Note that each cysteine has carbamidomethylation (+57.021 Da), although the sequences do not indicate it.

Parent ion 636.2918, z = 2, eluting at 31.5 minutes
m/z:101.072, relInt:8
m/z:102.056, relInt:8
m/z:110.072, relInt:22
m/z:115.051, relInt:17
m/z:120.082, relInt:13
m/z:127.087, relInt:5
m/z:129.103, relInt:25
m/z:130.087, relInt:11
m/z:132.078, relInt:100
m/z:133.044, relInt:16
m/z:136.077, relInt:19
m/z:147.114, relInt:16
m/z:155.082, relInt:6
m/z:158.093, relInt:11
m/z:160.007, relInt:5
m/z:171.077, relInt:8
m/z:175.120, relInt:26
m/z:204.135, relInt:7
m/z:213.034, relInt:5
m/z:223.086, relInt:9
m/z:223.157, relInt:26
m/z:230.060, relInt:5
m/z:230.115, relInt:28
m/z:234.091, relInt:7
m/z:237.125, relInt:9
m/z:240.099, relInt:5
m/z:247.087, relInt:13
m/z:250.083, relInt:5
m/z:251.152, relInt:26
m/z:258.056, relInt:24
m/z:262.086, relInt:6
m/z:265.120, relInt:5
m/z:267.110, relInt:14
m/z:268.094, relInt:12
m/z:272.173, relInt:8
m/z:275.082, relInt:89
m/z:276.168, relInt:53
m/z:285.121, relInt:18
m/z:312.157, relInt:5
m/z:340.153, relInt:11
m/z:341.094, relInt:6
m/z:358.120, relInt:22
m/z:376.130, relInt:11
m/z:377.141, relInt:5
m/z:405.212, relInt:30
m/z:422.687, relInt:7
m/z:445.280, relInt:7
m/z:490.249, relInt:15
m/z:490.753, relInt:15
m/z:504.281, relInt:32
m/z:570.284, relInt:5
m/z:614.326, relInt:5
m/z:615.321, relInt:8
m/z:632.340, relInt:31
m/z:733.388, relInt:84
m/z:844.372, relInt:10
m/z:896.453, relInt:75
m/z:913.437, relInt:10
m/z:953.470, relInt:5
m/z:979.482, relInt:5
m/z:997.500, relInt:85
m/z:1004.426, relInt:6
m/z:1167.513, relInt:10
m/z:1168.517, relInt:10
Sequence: NCTYTQVQ(deam)TR (secure)
PTMs: deamidation on Q8; Formula: C51H82N16O20S; Calculated mass: 1270.5612 Da; Share of listed intensity explained: 60%; Backbone bonds with an ion: 8 of 9
Fragment matches:
m/z:101.072, relInt:8, assignment:imm. Q
m/z:102.056, relInt:8, assignment:none
m/z:110.072, relInt:22, assignment:none
m/z:115.051, relInt:17, assignment:none
m/z:120.082, relInt:13, assignment:none
m/z:127.087, relInt:5, assignment:none
m/z:129.103, relInt:25, assignment:none
m/z:130.087, relInt:11, assignment:none
m/z:132.078, relInt:100, assignment:none
m/z:133.044, relInt:16, assignment:imm. C(cam)
m/z:136.077, relInt:19, assignment:imm. Y
m/z:147.114, relInt:16, assignment:none
m/z:155.082, relInt:6, assignment:none
m/z:158.093, relInt:11, assignment:y1-NH3
m/z:160.007, relInt:5, assignment:none
m/z:171.077, relInt:8, assignment:none
m/z:175.120, relInt:26, assignment:y1
m/z:204.135, relInt:7, assignment:none
m/z:213.034, relInt:5, assignment:none
m/z:223.086, relInt:9, assignment:none
m/z:223.157, relInt:26, assignment:none
m/z:230.060, relInt:5, assignment:none
m/z:230.115, relInt:28, assignment:internal-TQ
m/z:234.091, relInt:7, assignment:internal-CT-CO
m/z:237.125, relInt:9, assignment:internal-TY-CO
m/z:240.099, relInt:5, assignment:none
m/z:247.087, relInt:13, assignment:a2
m/z:250.083, relInt:5, assignment:none
m/z:251.152, relInt:26, assignment:none
m/z:258.056, relInt:24, assignment:b2-NH3
m/z:262.086, relInt:6, assignment:internal-CT
m/z:265.120, relInt:5, assignment:internal-TY
m/z:267.110, relInt:14, assignment:none
m/z:268.094, relInt:12, assignment:none
m/z:272.173, relInt:8, assignment:none
m/z:275.082, relInt:89, assignment:b2
m/z:276.168, relInt:53, assignment:y2
m/z:285.121, relInt:18, assignment:none
m/z:312.157, relInt:5, assignment:none
m/z:340.153, relInt:11, assignment:none
m/z:341.094, relInt:6, assignment:none
m/z:358.120, relInt:22, assignment:b3-H2O
m/z:376.130, relInt:11, assignment:b3
m/z:377.141, relInt:5, assignment:none
m/z:405.212, relInt:30, assignment:y3
m/z:422.687, relInt:7, assignment:none
m/z:445.280, relInt:7, assignment:none
m/z:490.249, relInt:15, assignment:y8-H2O++
m/z:490.753, relInt:15, assignment:y8-H2O++ M+1
m/z:504.281, relInt:32, assignment:y4
m/z:570.284, relInt:5, assignment:none
m/z:614.326, relInt:5, assignment:y5-H2O
m/z:615.321, relInt:8, assignment:none
m/z:632.340, relInt:31, assignment:y5
m/z:733.388, relInt:84, assignment:y6
m/z:844.372, relInt:10, assignment:none
m/z:896.453, relInt:75, assignment:y7
m/z:913.437, relInt:10, assignment:none
m/z:953.470, relInt:5, assignment:none
m/z:979.482, relInt:5, assignment:y8-H2O
m/z:997.500, relInt:85, assignment:y8
m/z:1004.426, relInt:6, assignment:none
m/z:1167.513, relInt:10, assignment:none
m/z:1168.517, relInt:10, assignment:none

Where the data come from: The sample comes from Homo sapiens. Sample conditions: method: Q Exactive, LC-MS/MS. Enzymatic digestion was performed using trypsin. Fragment ions were generated by HCD.